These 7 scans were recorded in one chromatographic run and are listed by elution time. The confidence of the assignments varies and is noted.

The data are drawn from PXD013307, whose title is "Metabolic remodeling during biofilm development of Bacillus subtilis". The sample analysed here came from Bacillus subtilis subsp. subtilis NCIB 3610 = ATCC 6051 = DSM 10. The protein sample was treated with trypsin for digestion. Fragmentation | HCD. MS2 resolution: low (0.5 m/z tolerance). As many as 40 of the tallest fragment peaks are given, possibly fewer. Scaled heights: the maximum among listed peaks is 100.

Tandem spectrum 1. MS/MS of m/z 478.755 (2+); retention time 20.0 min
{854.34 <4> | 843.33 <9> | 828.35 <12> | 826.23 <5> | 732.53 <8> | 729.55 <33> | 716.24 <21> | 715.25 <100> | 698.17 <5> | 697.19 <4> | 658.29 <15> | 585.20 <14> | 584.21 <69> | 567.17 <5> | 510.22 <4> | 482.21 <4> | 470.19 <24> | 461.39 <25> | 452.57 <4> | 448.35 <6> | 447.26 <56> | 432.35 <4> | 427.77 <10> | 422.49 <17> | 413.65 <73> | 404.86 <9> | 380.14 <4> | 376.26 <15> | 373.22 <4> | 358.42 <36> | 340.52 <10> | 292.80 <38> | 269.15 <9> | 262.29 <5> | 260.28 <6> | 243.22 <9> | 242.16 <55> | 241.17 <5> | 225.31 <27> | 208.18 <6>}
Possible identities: unidentified

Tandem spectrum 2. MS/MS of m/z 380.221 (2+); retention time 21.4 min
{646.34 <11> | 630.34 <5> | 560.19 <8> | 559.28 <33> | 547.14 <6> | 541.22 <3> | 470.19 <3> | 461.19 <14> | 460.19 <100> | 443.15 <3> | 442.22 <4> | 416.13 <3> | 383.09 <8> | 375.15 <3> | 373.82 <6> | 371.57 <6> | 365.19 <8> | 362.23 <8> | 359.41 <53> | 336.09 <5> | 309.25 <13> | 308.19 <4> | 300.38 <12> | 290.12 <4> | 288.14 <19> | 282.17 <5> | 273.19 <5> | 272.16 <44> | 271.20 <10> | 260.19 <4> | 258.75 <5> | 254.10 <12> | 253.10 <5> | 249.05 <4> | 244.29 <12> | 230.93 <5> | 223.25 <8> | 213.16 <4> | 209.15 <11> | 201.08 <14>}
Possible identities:
1. EAVTAIR 85%
Fragment ions:
{646.34 <11> [?] | 630.34 <5> [y6] | 560.19 <8> [y5 iso1] | 559.28 <33> [y5] | 547.14 <6> [?] | 541.22 <3> [y5-H2O] | 470.19 <3> [?] | 461.19 <14> [y4 iso1] | 460.19 <100> [y4] | 443.15 <3> [?] | 442.22 <4> [y4-H2O] | 416.13 <3> [?] | 383.09 <8> [b4-H2O] | 375.15 <3> [?] | 373.82 <6> [?] | 371.57 <6> [?] | 365.19 <8> [?] | 362.23 <8> [?] | 359.41 <53> [?] | 336.09 <5> [?] | 309.25 <13> [?] | 308.19 <4> [?] | 300.38 <12> [?] | 290.12 <4> [?] | 288.14 <19> [y2] | 282.17 <5> [b3-H2O] | 273.19 <5> [?] | 272.16 <44> [a3] | 271.20 <10> [y2-NH3 or y5-H2O++] | 260.19 <4> [?] | 258.75 <5> [?] | 254.10 <12> [?] | 253.10 <5> [?] | 249.05 <4> [?] | 244.29 <12> [?] | 230.93 <5> [?] | 223.25 <8> [?] | 213.16 <4> [?] | 209.15 <11> [?] | 201.08 <14> [b2]}

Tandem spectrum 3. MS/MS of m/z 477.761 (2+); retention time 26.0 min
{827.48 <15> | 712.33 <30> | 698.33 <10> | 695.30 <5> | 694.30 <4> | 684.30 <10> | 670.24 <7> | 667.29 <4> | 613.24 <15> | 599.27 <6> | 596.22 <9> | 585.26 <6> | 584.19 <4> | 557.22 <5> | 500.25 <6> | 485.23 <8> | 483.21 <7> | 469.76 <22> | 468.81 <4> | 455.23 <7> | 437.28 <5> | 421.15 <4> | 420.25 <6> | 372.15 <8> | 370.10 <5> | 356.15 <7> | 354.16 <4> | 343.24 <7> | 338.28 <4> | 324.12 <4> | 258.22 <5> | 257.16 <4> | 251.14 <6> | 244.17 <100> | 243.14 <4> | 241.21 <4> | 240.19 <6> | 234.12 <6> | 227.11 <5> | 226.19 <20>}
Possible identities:
1. GGAVLHWSK 80%
Fragment ions:
{827.48 <15> [?] | 712.33 <30> [?] | 698.33 <10> [?] | 695.30 <5> [?] | 694.30 <4> [?] | 684.30 <10> [?] | 670.24 <7> [y5] | 667.29 <4> [?] | 613.24 <15> [?] | 599.27 <6> [?] | 596.22 <9> [?] | 585.26 <6> [?] | 584.19 <4> [?] | 557.22 <5> [y4] | 500.25 <6> [?] | 485.23 <8> [?] | 483.21 <7> [?] | 469.76 <22> [?] | 468.81 <4> [?] | 455.23 <7> [?] | 437.28 <5> [?] | 421.15 <4> [?] | 420.25 <6> [y3] | 372.15 <8> [?] | 370.10 <5> [?] | 356.15 <7> [?] | 354.16 <4> [?] | 343.24 <7> [?] | 338.28 <4> [?] | 324.12 <4> [?] | 258.22 <5> [?] | 257.16 <4> [a4] | 251.14 <6> [?] | 244.17 <100> [?] | 243.14 <4> [?] | 241.21 <4> [?] | 240.19 <6> [?] | 234.12 <6> [y2] | 227.11 <5> [?] | 226.19 <20> [?]}

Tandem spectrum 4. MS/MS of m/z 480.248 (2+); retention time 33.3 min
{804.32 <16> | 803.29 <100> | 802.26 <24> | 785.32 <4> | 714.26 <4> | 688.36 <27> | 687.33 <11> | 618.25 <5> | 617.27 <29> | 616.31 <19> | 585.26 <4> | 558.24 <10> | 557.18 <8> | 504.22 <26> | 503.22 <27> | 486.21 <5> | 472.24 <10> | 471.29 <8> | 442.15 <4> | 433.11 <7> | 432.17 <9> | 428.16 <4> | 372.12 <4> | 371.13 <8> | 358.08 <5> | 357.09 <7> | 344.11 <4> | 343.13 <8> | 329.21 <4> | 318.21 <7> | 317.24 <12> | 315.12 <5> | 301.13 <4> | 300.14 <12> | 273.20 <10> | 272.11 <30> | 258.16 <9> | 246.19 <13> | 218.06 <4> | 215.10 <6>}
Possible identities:
1. NMEIPEVK 55%
Fragment ions:
{804.32 <16> [?] | 803.29 <100> [?] | 802.26 <24> [?] | 785.32 <4> [?] | 714.26 <4> [b6] | 688.36 <27> [?] | 687.33 <11> [?] | 618.25 <5> [?] | 617.27 <29> [?] | 616.31 <19> [?] | 585.26 <4> [?] | 558.24 <10> [?] | 557.18 <8> [?] | 504.22 <26> [?] | 503.22 <27> [?] | 486.21 <5> [?] | 472.24 <10> [y4] | 471.29 <8> [?] | 442.15 <4> [?] | 433.11 <7> [?] | 432.17 <9> [?] | 428.16 <4> [?] | 372.12 <4> [?] | 371.13 <8> [?] | 358.08 <5> [?] | 357.09 <7> [?] | 344.11 <4> [?] | 343.13 <8> [?] | 329.21 <4> [?] | 318.21 <7> [?] | 317.24 <12> [?] | 315.12 <5> [?] | 301.13 <4> [?] | 300.14 <12> [?] | 273.20 <10> [?] | 272.11 <30> [?] | 258.16 <9> [?] | 246.19 <13> [y2 or b2] | 218.06 <4> [a2] | 215.10 <6> [?]}

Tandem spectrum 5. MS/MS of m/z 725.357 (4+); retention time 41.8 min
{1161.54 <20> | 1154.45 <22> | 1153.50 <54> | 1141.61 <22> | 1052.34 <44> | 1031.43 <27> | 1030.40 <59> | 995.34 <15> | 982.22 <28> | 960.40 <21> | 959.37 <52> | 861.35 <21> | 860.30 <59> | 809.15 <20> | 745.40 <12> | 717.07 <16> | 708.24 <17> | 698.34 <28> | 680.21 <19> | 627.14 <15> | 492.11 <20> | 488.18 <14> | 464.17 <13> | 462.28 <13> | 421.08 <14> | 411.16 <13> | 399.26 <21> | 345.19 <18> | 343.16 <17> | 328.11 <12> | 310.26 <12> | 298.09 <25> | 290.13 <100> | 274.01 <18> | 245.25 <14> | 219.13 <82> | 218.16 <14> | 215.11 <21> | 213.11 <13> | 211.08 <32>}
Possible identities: unassigned

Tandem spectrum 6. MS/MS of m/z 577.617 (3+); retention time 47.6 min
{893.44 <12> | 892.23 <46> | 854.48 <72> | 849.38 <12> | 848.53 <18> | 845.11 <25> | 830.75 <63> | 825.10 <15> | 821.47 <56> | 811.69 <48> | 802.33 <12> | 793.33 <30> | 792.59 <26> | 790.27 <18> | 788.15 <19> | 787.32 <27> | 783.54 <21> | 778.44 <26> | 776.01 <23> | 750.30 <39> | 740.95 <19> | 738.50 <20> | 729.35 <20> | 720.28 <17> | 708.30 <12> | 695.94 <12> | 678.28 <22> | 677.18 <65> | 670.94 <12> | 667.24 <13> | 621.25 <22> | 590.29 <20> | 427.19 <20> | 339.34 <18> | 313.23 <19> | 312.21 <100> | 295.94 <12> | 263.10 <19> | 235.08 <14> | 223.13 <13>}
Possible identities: unassigned

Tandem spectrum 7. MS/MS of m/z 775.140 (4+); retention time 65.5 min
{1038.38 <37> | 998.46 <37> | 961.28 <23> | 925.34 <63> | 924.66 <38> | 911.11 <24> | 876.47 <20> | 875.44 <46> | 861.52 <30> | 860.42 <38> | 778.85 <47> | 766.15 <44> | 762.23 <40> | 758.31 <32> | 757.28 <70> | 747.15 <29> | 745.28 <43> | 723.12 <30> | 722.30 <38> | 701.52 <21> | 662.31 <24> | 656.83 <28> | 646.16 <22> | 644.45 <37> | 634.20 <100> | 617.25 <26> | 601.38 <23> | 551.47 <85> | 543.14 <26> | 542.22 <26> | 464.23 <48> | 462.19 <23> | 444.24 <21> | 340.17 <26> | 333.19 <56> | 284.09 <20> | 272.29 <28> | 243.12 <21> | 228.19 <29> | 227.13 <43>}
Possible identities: none found